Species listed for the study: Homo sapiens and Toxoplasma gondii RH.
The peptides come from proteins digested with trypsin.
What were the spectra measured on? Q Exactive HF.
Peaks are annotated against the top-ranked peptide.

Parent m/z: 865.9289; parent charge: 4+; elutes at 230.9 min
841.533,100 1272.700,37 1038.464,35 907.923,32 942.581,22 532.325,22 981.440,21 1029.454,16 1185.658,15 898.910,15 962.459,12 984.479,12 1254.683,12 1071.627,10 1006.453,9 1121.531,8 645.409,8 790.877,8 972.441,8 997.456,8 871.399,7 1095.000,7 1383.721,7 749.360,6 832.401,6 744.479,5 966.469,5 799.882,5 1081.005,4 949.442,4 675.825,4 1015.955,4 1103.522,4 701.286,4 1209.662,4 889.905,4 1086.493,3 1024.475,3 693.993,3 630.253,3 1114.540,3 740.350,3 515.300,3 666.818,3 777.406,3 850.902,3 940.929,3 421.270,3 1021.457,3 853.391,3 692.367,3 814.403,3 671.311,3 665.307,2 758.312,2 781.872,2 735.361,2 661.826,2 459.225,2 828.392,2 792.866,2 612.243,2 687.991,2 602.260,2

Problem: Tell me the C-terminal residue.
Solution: Arginine, i.e. R.

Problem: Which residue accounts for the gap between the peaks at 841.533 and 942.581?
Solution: Delta = 101.048; match: threonine (T) (residue mass 101.048).

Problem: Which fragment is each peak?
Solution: 532.325 is y4; 645.409 is y5; 744.479 is y6; 841.533 is y7; 421.270 is y7(2+); 942.581 is y8; 1071.627 is y9; 1185.658 is y10; 1272.700 is y11; 630.253 is b5; 701.286 is b6; 758.312 is b7; 871.399 is b8; 984.479 is b9; 1121.531 is b10; 675.825 is b12(2+); 749.360 is b13(2+); 799.882 is b14(2+); 907.923 is b16(2+); 981.440 is b17(2+); 1038.464 is b18(2+); 1095.000 is b19(2+); 515.300 is y4-NH3; 1254.683 is y11-H2O; 612.243 is b5-H2O; 853.391 is b8-H2O; 966.469 is b9-H2O; 1103.522 is b10-H2O; 666.818 is b12-H2O(2+); 740.350 is b13-H2O(2+); 790.877 is b14-H2O(2+); 898.910 is b16-H2O(2+); 972.441 is b17-H2O(2+); 1029.454 is b18-H2O(2+); 1086.493 is b19-NH3(2+); 602.260 is a5

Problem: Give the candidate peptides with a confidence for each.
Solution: EEAYHAGLIHTQFTTDM(ox)NISNETPVIPIFR (0.99)

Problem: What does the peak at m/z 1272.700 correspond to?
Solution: Ion: y11. m/z: 1272.700. Corresponds to the last 11 residues (SNETPVIPIFR), charge 1+.